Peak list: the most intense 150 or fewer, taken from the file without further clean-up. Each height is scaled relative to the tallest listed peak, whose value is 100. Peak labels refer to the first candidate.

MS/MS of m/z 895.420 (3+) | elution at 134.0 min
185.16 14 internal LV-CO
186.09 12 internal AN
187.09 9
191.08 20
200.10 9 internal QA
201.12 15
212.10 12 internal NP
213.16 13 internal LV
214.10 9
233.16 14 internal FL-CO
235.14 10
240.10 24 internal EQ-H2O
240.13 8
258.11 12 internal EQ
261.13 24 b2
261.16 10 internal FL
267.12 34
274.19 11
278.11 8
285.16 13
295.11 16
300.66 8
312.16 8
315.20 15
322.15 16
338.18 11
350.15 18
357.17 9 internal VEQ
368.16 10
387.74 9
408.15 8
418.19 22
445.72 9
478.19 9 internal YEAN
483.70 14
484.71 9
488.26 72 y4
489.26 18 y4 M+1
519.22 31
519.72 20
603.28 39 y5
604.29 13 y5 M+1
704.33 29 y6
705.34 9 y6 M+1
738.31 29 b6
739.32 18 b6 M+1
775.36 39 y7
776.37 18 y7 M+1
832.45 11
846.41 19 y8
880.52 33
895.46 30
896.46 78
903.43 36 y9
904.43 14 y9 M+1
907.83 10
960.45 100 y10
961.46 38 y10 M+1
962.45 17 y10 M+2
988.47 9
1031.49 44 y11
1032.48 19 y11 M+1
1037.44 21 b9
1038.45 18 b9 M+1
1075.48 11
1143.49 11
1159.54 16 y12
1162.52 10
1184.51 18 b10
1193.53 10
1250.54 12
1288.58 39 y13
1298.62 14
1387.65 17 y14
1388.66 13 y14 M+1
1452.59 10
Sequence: LM[Oxidation]YEANPMAFLVEQAGGAATN[Deamidated]GQQR
Conf.: 0.98
Alternatives: none close
Modified residues: oxidation on M2 and deamidation on N21 | Molecular formula: C114H178N32O39S2 | Calculated monoisotopic mass: 2683.2370 Da | Cleavages seen: 15 of 24 | Order taken from the database: L1-M2, Y3-N6, P7-A9, G22-R25

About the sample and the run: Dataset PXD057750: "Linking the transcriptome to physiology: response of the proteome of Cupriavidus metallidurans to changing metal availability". Organism of origin: Cupriavidus metallidurans CH34. Sample details: medium: Tris-buffered mineral salt medium with sodium gluconate. The peptides come from proteins digested with trypsin. Which instrument and fragmentation? Orbitrap Exploris 480 and HCD.